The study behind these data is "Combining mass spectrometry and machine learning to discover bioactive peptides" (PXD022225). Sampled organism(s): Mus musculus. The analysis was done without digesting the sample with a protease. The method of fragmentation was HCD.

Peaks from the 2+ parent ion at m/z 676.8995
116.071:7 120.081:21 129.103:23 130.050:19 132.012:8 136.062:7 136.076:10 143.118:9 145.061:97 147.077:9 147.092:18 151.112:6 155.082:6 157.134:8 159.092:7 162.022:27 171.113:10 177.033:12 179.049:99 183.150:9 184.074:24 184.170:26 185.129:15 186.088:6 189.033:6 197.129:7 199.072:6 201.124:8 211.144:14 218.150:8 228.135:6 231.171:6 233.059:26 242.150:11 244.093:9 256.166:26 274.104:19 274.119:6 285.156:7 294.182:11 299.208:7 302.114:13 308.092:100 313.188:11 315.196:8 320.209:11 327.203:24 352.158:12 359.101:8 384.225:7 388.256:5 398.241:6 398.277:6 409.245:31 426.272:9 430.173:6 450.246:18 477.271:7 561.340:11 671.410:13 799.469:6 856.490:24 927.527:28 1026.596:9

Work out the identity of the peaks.
* 218.150 = y2+ +KA
* 388.256 = y4+ +GI
* 671.410 = y7+ +PSV
* 799.469 = y9+ +GA
* 856.490 = y10+ +G
* 927.527 = y11+ +A
* 1026.596 = y12+ +V
* 185.129 = b2+ +AL
* 256.166 = b3+ +A
* 327.203 = b4+ +A
* 426.272 = b5+ +V
* 201.124 = y2-NH3+
* 157.134 = a2+
* 299.208 = a4+
* 398.277 = a5+

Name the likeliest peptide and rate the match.
ALAAVAGGAPSVGIKA
Confidence: 99%

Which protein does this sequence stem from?
Proteasome subunit alpha type-2 (Psma2, P49722), residues 25 to 40.

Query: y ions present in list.
y2, y4, y7, y9, y10, y11 and y12.